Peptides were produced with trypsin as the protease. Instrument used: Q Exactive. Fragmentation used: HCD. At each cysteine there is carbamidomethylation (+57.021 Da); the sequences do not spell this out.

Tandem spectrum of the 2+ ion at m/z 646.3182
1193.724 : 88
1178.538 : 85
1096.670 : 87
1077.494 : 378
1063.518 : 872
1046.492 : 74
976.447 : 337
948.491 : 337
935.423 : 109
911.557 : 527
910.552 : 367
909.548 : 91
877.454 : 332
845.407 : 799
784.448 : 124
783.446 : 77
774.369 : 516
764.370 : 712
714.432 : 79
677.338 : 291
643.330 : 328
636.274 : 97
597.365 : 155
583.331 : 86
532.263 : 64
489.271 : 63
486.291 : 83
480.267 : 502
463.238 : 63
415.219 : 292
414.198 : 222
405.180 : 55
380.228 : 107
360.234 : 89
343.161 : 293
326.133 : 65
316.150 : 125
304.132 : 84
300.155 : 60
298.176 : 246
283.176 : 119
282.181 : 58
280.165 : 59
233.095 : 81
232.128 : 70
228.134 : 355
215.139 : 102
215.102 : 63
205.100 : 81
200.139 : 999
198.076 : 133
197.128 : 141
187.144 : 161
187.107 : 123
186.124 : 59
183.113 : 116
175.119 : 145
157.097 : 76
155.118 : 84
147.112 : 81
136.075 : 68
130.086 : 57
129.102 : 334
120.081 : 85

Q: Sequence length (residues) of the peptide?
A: 11 residues.

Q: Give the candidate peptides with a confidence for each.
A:
#1 LTTMAMYPHAR [0.99]

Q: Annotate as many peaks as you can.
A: immonium Y = 136.075, y1 = 175.119, a2 = 187.144, b2-H2O = 197.128, b2 = 215.139, b3-H2O = 298.176, int. TMA = 304.132, int. TTMA = 405.180, y4-NH3 = 463.238, y4 = 480.267, y5 = 643.330, y6 = 774.369, y7 = 845.407, y8 = 976.447, y9 = 1077.494, y10 = 1178.538

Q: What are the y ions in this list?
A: y1, y4, y5, y6, y7, y8, y9 and y10.